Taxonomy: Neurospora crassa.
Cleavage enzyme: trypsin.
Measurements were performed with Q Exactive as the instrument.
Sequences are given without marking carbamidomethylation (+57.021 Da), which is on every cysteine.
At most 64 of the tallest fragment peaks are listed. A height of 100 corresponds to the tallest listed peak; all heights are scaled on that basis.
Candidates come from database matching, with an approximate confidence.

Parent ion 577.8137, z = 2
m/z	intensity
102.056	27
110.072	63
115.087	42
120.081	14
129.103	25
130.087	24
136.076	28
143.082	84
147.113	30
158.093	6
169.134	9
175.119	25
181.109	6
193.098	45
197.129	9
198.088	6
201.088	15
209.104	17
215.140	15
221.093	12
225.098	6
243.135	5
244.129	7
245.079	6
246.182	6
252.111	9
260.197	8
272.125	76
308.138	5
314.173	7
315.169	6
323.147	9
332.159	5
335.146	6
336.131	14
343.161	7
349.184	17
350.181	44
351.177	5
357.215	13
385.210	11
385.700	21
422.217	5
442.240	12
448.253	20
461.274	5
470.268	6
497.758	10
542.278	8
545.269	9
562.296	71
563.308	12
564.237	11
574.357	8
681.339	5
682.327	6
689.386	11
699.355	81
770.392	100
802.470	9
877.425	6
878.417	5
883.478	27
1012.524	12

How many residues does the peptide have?
Residues: 10.

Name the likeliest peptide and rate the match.
QSHLDLSNIK (0.99)

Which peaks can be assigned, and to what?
{"imm H": 110.072, "y1": 147.113, "y1-H2O": 129.103, "y1-NH3": 130.087, "b3-NH3": 336.131, "y3-NH3": 357.215, "y6": 689.386, "b5-NH3": 564.237, "y7": 802.470, "y2": 260.197, "y5": 574.357, "b8-H2O": 877.425, "y8++": 470.268, "b3-H2O": 335.146, "b2-H2O": 198.088, "y4": 461.274}

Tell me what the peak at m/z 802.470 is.
The peak at m/z 802.470 comes from y7, that is, the last 7 residues (LDLSNIK), charge 1+.

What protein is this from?
Pyruvate dehydrogenase X component (NCU00050, Q7RWS2), residues 229 to 238.